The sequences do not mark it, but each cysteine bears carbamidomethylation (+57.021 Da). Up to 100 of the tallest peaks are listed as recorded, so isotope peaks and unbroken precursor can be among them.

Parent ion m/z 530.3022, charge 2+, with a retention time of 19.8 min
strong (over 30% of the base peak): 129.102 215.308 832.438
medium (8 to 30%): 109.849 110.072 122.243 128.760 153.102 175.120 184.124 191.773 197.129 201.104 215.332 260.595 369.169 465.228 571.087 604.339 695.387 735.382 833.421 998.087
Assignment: KVPMSATLGR, probability 90%
Modified residues: none
Formula: C45H82N14O13S
Monoisotopic mass: 1058.5906 Da
Mass error: -0.8 ppm
Explained intensity: 23%
Source protein: Iron-dependent extradiol dioxygenase (hsaC, P9WNW7)
Observed mass: 1058.590 Da
Order not fixed by the main ion series: K1-V2, S5-G9
What each peak is: 175.120 y1, 604.339 y6, 735.382 y7, 832.438 y8

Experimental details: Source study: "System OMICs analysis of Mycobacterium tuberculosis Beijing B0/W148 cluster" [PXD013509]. The sample is from Mycobacterium tuberculosis. Sample conditions: material: cells; medium: Middlebrook 7H9 with OADC; extract: whole-cell lysate, in-gel trypsin digest. Proteins were digested with trypsin. Instrument used: Q Exactive.